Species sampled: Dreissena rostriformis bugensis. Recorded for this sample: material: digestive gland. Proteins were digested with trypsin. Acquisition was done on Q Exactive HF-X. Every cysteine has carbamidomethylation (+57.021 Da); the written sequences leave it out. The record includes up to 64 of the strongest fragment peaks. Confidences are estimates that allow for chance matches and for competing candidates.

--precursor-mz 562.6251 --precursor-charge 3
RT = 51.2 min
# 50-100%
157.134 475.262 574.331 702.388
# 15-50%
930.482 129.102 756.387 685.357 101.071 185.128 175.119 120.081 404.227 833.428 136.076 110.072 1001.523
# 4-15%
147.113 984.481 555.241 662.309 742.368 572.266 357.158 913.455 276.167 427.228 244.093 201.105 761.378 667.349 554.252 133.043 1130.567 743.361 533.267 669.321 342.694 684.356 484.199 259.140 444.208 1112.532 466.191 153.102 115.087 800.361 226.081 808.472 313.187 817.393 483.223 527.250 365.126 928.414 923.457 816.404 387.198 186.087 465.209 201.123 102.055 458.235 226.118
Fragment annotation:
| m/z | ion |
|---|---|
| 175.119 | y1 |
| 276.167 | y2 |
| 404.227 | y3 |
| 475.262 | y4 |
| 574.331 | y5 |
| 702.388 | y6 |
| 833.428 | y7 |
| 930.482 | y8 |
| 1001.523 | y9 |
| 1130.567 | y10 |
| 185.128 | b2 |
| 313.187 | b3 |
| 685.357 | b6 |
| 756.387 | b7 |
| 427.228 | b8++ |
| 984.481 | b9 |
| 1112.532 | b10 |
| 259.140 | y2-NH3 |
| 387.198 | y3-NH3 |
| 458.235 | y4-NH3 |
| 342.694 | y6-H2O++ |
| 816.404 | y7-NH3 |
| 913.455 | y8-NH3 |
| 742.368 | y13-H2O++ |
| 157.134 | a2 |
| 244.093 | int. QD |
| 357.158 | int. PMQ |
| 444.208 | int. DKEA |
| 101.071 | Imm-Q |
| 102.055 | Imm-E |
Leading candidate: AIQDKEAPMQVAQTR
Estimated confidence: near certain, 99%
Theoretical neutral mass: 1684.8567 Da; Precursor mass error: -1.9 ppm; Explained intensity: 69%; Backbone bonds with an ion: 12 of 14